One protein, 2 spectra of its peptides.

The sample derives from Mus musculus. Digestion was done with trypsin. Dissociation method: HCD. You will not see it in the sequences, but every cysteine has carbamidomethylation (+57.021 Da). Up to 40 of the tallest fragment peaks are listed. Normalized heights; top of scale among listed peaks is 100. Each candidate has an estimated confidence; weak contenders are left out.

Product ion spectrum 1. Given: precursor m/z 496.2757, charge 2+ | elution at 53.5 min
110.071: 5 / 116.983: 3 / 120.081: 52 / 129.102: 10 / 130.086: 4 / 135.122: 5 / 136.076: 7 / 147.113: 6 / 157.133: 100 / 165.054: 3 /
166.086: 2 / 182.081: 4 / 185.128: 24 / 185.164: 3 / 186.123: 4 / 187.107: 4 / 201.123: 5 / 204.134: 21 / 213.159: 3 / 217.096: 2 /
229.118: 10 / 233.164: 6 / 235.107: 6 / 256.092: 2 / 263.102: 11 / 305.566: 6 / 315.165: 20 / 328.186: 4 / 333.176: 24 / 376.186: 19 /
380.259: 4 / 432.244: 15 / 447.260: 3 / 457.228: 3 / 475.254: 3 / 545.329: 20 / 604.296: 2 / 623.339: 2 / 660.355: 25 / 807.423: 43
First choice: ALFDLVEGK, probability 0.99
Fragment matches: 157.133 a2, 120.081 imm(F), 807.423 y7, 660.355 y6, 333.176 y3, 185.128 b2, 204.134 y2, 315.165 y3-H2O, 545.329 y5, 376.186 internal-LFD, 432.244 y4, 263.102 internal-FD, 129.102 y1-H2O, 229.118 internal-DL, 235.107 internal-FD-CO, 147.113 y1, 201.123 internal-DL-CO, 328.186 internal-DLV, 187.107 y2-NH3, 130.086 y1-NH3, 186.123 y2-H2O, 475.254 internal-FDLV, 213.159 internal-LV, 185.164 internal-LV-CO, 457.228 internal-DLVE

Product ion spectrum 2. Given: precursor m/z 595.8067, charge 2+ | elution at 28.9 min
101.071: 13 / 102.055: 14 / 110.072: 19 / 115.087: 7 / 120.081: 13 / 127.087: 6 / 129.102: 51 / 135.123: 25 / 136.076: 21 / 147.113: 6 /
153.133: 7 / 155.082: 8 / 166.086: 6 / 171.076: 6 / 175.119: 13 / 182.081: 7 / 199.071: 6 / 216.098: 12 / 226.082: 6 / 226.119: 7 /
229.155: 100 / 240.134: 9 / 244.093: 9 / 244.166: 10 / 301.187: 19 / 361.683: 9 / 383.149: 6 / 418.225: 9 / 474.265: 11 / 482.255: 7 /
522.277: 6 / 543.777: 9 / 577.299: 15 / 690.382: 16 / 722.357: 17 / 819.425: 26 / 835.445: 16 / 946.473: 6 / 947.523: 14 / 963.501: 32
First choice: NEKEIFEGPK, probability 0.99
Fragment matches: 129.102 y1-H2O, 819.425 y7, 301.187 y3, 690.382 y6, 577.299 y5, 102.055 imm(E), 947.523 y8, 120.081 imm(F), 216.098 a2, 474.265 y8^2+, 244.166 y2, 244.093 b2, 226.082 b2-H2O, 147.113 y1

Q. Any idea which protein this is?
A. Myomesin-1 (Myom1, Q62234).